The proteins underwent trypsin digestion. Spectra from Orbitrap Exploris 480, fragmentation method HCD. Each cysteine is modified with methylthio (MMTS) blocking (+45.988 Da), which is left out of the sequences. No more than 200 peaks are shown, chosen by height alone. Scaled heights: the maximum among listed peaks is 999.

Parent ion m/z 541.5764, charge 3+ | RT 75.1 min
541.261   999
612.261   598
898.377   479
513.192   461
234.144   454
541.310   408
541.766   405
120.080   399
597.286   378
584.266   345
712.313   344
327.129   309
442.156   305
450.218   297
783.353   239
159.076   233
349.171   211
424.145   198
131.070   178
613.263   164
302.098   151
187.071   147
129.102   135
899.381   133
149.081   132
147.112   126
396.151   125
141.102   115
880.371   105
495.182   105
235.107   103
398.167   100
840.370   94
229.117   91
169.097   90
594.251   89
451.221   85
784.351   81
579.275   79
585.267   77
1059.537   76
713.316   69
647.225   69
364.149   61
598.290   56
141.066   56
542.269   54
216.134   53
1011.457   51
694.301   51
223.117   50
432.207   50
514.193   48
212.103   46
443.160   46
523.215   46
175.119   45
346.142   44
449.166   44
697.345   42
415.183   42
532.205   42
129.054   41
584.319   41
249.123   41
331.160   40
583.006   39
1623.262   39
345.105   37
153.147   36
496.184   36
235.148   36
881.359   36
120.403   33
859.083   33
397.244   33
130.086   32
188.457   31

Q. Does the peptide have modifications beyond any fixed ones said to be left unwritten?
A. Modifications to report: none.

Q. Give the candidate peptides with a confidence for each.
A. APGGDDVIDADFTDSK (0.99)

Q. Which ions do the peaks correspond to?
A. 120.080 (F immonium), 129.102 (y1-H2O), 130.086 (y1-NH3), 141.102 (a2), 147.112 (y1), 159.076 (int(DA-CO)), 169.097 (b2), 187.071 (int(DA)), 212.103 (int(PGG)), 216.134 (y2-H2O), 229.117 (int(ID)), 234.144 (y2), 235.148 (y2 M+1), 249.123 (int(FT)), 302.098 (int(DAD)), 327.129 (int(PGGD)), 331.160 (y3-H2O), 345.105 (int(GGDD)), 346.142 (int(DFT-H2O)), 349.171 (y3), 364.149 (int(DFT)), 398.167 (b5), 415.183 (int(IDAD)), 432.207 (y4-H2O), 442.156 (int(PGGDD)), 443.160 (int(PGGDD) M+1), 449.166 (int(DADF)), 450.218 (y4), 451.221 (y4 M+1), 495.182 (b6-H2O), 496.184 (b6-H2O M+1), 513.192 (b6), 514.193 (b6 M+1), 579.275 (y5-H2O), 584.266 (a7), 585.267 (a7 M+1), 594.251 (b7-H2O), 597.286 (y5), 598.290 (y5 M+1), 612.261 (b7), 613.263 (b7 M+1), 694.301 (y6-H2O), 712.313 (y6), 713.316 (y6 M+1), 783.353 (y7), 784.351 (y7 M+1), 840.370 (b9), 880.371 (y8-H2O), 881.359 (y8-NH3), 898.377 (y8), 899.381 (y8 M+1), 1011.457 (y9)

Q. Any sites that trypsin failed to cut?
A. The peptide contains none.

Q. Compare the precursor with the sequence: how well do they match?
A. -2.1 ppm, based on a calculated m/z of 541.5775.